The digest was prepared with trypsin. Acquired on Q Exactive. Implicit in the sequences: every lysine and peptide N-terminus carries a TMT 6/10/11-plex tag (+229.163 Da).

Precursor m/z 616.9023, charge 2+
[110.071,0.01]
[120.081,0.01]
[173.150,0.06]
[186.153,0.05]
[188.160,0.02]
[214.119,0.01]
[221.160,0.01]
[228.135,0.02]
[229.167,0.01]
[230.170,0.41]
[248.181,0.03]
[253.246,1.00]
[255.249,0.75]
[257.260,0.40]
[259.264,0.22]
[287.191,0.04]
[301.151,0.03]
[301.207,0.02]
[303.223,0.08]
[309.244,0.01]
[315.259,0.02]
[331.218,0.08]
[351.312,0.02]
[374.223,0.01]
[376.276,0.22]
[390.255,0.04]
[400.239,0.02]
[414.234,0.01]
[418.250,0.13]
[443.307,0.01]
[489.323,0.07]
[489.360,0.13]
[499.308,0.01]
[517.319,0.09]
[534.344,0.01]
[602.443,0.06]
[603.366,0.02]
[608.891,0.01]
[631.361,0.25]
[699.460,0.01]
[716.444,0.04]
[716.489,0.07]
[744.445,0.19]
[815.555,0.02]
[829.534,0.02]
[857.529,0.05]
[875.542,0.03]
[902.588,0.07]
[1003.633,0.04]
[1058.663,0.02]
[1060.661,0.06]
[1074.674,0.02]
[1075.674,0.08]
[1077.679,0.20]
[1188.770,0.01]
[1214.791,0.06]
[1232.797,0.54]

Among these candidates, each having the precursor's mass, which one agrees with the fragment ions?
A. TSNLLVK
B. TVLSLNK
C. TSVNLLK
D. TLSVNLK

Candidate C. Count of matched b and y ions: 6 for A, 4 for B, 12 for C and 6 for D.

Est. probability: 0.99
Matched peaks: y1 376.276, y2 489.360, y3 602.443, y4 716.489, y5 815.555, y6 902.588, b1 331.218, b2 418.250, b3 517.319, b4 631.361, b5 744.445, b6 857.529, y4-NH3 699.460, b2-H2O 400.239, b3-H2O 499.308, a1 303.223, a2 390.255, a3 489.323, a4 603.366, a6 829.534, precursor 1232.797, internal SVN 301.151, internal SVNL 414.234, cleaved tag 230.170